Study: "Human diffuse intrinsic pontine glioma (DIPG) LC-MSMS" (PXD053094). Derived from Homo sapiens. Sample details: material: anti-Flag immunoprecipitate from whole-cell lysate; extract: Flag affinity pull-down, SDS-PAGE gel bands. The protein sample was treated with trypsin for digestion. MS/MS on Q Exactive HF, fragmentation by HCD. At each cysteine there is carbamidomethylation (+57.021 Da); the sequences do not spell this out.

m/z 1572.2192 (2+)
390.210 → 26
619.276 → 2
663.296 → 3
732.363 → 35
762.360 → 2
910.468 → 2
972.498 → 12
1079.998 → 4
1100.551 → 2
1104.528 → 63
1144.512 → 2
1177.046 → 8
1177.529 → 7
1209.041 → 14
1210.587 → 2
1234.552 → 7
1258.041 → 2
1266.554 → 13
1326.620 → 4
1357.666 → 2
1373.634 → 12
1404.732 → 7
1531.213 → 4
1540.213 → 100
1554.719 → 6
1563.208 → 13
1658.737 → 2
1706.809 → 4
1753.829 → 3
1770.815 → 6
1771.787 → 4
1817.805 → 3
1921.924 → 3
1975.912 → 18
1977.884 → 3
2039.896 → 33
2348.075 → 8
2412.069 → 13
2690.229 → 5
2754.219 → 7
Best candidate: LQAALDDEEAGGRPAM[Oxidation]EPGN[Deamidated]GSLDLGGDSAGR [0.90]
Modified residues: oxidation on M16 and deamidation on N20
Formula: C126H203N39O53S
Theoretical neutral mass: 3142.4109 Da
Matched intensity: 84%
Backbone bonds with an ion: 10 of 31
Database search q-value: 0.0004
Species: Homo sapiens
Neutral mass: 3142.424 Da
Order not fixed by the main ion series: L1-D6, A10-R13, P14-E17, P18-N20, G21-D24, G26-D28, S29-R32
Fragment matches:
parent-64^2+ 1540.213
y12 1104.528
y8 732.363
b20 2039.896
y4 390.210
b20-64 1975.912
y25^2+ 1209.041
y26^2+ 1266.554
parent-18^2+ 1563.208
b24 2412.069
y15 1373.634
b24-64 2348.075
y26-64^2+ 1234.552
b28 2754.219
b17 1770.815
b28-64 2690.229
b13 1326.620
y23^2+ 1079.998
b17-64 1706.809
y19 1817.805
y24^2+ 1144.512
y7 619.276
y26-17^2+ 1258.041